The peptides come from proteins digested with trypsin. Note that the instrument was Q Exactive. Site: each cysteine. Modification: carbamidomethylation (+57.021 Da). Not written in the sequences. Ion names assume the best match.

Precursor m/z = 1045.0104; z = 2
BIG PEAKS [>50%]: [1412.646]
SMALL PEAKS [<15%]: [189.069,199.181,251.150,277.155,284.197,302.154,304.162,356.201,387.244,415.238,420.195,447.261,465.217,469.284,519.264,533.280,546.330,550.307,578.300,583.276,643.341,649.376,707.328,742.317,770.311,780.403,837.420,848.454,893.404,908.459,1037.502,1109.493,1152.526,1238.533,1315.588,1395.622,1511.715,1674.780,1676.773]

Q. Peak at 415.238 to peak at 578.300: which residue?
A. The spacing comes out at 163.062. That corresponds to tyrosine (Y), residue mass 163.063.

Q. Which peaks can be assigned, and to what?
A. y2 304.162; y5 643.341; y6 780.403; y7 837.420; y8 908.459; y9 1037.502; y10 1152.526; y11 1315.588; y12 1412.646; y13 1511.715; y14 1674.780; b2 189.069; b3 302.154; b4 415.238; b5 578.300; y12-NH3 1395.622; a4 387.244; a5 550.307; internal LY 277.155; internal GLL 284.197; internal GLLY 447.261

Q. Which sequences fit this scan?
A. MGLLYVPYDEAGHPIEER
Reliability: 0.99

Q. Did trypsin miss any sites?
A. Missed cleavages: none.

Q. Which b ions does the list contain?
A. b2, b3, b4 and b5.